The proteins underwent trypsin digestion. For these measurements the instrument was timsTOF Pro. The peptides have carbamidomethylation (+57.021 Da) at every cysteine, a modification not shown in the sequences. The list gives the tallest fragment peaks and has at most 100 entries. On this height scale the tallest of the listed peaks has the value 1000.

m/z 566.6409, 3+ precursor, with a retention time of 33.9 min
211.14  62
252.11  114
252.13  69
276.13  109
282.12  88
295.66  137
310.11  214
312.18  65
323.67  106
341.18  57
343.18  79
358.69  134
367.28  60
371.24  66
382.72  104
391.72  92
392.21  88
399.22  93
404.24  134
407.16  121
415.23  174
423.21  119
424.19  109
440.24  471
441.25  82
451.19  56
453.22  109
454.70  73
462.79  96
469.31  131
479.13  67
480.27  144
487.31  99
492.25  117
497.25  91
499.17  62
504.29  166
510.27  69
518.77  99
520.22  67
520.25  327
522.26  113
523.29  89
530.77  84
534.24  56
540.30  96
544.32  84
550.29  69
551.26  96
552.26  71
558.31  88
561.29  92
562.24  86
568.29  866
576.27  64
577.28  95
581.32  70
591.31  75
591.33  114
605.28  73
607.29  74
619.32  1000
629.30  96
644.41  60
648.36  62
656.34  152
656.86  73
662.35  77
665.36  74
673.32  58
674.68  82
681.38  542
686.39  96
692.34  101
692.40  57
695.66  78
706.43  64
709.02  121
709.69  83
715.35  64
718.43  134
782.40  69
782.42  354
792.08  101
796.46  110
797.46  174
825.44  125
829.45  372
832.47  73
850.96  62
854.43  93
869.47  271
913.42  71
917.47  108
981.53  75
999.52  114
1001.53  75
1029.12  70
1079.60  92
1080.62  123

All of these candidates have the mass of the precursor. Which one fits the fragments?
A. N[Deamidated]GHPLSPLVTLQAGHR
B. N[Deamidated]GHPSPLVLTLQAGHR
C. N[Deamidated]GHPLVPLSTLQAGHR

Choose C, N[Deamidated]GHPLVPLSTLQAGHR.

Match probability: 98%
Peak assignments: y2 +HR (312.18), y4 +AG (440.24), y5 +Q (568.29), y6 +L (681.38), y7 +T (782.42), y7++ (391.72), y8 +S (869.47), y10 +PL (1079.60), y10++ (540.30), b3 +N[Deamidated]GH (310.11), b4 +P (407.16), b5 +L (520.25), b6 +V (619.32), b7++ +P (358.69), b8 +L (829.45), b8++ (415.23), b13++ (665.36), y4-NH3 (423.21), y5-NH3 (551.26), y5-NH3++ (276.13), y11-NH3++ (581.32), y13-NH3++ (686.39), b10-H2O (999.52), b13-NH3++ (656.86), a3 (282.12), PLST internal (399.22)